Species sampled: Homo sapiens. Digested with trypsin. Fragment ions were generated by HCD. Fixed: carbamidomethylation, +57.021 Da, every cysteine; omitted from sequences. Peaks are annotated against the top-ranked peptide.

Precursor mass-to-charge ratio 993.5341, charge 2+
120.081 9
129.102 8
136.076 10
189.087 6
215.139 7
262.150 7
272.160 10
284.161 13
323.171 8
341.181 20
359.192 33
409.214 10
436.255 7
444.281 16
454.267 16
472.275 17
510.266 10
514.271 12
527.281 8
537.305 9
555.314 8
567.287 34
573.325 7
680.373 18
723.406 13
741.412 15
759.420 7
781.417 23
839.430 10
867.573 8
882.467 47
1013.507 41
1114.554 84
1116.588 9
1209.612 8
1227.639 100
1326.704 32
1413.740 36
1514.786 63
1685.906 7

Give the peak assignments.
1227.639 y11; 1114.554 y10; 1514.786 y14; 882.467 y8; 1013.507 y9; 1413.740 y13; 567.287 y5; 359.192 b4; 1326.704 y12; 781.417 y7; 341.181 b4-H2O; 680.373 y6; 472.275 b5; 454.267 b5-H2O; 444.281 a5; 741.412 b8-H2O; 284.161 b3-H2O; 409.214 y3; 510.266 y4; 272.160 internal-GIT; 120.081 imm. F; 555.314 b6-H2O; 573.325 b6; 215.139 internal-IT; 262.150 y2; 759.420 b8; 189.087 b2

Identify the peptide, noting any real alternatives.
TSLGITSVLTMTTLGTFSR [99%]

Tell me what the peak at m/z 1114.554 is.
m/z 1114.554 corresponds to y10, i.e. the last 10 residues (TMTTLGTFSR), charge 1+.